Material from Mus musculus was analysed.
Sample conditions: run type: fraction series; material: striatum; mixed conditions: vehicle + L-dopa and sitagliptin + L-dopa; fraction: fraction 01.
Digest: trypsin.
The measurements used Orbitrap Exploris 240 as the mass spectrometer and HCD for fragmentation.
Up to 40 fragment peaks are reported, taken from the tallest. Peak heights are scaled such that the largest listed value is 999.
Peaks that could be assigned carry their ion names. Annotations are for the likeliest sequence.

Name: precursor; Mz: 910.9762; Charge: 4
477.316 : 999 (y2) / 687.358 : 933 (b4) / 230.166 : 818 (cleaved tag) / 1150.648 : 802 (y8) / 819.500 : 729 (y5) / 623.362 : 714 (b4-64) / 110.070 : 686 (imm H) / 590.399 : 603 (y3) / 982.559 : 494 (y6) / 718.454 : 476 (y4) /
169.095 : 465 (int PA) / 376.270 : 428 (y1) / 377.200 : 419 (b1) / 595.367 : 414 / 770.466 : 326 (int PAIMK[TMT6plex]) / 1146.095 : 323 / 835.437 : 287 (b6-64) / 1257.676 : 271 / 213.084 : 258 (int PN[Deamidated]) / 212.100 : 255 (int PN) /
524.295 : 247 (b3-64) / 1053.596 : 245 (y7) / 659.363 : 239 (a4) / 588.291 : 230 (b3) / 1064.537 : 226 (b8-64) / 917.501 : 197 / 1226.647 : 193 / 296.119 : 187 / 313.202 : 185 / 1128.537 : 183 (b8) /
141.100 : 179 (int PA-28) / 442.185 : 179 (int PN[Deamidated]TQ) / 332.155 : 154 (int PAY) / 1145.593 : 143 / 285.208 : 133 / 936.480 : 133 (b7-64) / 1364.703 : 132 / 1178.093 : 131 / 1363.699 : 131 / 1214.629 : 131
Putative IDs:
* [TMT6plex]-M[Oxidation]PNVPN[Deamidated]TQPAIMK[TMT6plex]PTEEHPAYTQITK[TMT6plex], 0.60
* [TMT6plex]-M[Oxidation]PNVPNTQ[Deamidated]PAIMK[TMT6plex]PTEEHPAYTQITK[TMT6plex], 0.25
Positional isomers that this scan does not fully resolve.
From protein: Secretory carrier-associated membrane protein 1 (Scamp1, Q8K021)
Position in protein: 53-78
Taxon: Mus musculus
Measured neutral mass: 3639.876 Da